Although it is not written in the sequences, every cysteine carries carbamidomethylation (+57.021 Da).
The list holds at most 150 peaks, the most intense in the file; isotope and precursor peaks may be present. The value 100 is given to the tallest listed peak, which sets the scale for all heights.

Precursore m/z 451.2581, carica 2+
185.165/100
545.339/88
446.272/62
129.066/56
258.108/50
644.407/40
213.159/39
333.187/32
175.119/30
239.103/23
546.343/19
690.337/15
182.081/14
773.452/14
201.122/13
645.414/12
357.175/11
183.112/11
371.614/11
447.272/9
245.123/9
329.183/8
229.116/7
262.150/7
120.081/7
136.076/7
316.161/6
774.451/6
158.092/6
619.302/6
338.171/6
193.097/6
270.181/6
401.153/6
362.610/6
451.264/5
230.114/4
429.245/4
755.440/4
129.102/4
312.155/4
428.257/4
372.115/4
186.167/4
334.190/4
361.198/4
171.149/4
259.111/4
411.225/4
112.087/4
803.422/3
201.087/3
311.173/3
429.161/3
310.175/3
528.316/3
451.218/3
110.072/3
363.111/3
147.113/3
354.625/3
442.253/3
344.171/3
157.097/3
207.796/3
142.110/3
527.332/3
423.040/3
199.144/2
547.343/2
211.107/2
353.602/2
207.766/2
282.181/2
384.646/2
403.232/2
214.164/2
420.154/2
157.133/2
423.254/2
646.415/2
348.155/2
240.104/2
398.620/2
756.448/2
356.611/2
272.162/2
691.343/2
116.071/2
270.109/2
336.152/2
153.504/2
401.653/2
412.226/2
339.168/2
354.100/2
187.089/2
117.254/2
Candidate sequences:
- GAEVVLASR, 99%
Chemical formula: C38H68N12O13 | Theoretical neutral mass: 900.5029 Da | Mass error: -1.4 ppm | Share of listed intensity explained: 75% | Measured neutral mass: 900.502 Da | Stretches of unproven order: G1-A2
Fragment annotation: 112.087 Imm-R-NH3, 129.066 b2, 158.092 y1-NH3, 171.149 int. VV-CO, 175.119 y1, 185.165 int. VL-CO, 186.167 int. VL-CO iso1, 199.144 int. VV, 201.087 int. AE, 201.122 int. EV-CO, 211.107 int. EV-H2O, 213.159 int. VL, 214.164 int. VL iso1, 229.116 int. EV, 230.114 a3, 245.123 y2-NH3, 258.108 b3, 259.111 b3 iso1, 262.150 y2, 272.162 int. LAS, 316.161 y3-NH3, 329.183 a4, 333.187 y3, 334.190 y3 iso1, 339.168 b4-H2O, 357.175 b4, 428.257 y4-H2O, 429.245 y4-NH3, 442.253 prec-H2O++, 446.272 y4, 447.272 y4 iso1, 527.332 y5-H2O, 528.316 y5-NH3, 545.339 y5, 546.343 y5 iso1, 547.343 y5 iso2, 644.407 y6, 645.414 y6 iso1, 646.415 y6 iso2, 755.440 y7-H2O, 756.448 y7-H2O iso1, 773.452 y7, 774.451 y7 iso1

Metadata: Enzymatic digestion was performed using trypsin. Spectra were acquired by HCD fragmentation; the instrument was Q Exactive.